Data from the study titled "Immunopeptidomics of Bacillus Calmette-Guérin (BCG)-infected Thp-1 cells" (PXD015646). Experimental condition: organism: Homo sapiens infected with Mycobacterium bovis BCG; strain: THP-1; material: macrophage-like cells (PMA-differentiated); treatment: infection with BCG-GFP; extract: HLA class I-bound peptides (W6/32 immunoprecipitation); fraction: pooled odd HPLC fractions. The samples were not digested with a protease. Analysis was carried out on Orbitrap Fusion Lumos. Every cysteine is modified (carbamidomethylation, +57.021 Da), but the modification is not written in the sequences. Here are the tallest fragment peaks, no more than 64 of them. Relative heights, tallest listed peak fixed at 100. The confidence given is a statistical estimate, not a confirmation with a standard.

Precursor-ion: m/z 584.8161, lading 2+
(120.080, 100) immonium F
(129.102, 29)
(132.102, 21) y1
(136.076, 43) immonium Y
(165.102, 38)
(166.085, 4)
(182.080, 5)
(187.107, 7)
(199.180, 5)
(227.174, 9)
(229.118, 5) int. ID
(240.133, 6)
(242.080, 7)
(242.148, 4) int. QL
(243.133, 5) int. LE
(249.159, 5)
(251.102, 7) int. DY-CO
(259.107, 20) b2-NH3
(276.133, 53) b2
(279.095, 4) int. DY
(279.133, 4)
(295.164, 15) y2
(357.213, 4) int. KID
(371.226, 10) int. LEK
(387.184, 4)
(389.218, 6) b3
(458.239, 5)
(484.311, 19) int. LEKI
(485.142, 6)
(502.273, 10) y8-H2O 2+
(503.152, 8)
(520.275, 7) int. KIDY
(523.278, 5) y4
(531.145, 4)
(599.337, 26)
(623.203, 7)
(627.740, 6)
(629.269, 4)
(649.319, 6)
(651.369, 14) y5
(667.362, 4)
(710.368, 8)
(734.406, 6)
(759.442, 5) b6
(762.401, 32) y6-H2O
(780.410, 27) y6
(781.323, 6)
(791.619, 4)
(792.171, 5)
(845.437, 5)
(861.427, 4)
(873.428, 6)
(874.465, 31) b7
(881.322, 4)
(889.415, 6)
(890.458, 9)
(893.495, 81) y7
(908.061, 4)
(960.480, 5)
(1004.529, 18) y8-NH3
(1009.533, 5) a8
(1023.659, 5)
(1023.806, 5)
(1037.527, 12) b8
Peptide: FQLEKIDYL
Conf.: 99%
Modifications: none; Monoisotopic mass: 1167.6176 Da; Mass error: +0.1 ppm; Neutral mass: 1167.618 Da; Residues whose order the peaks leave open: F1-Q2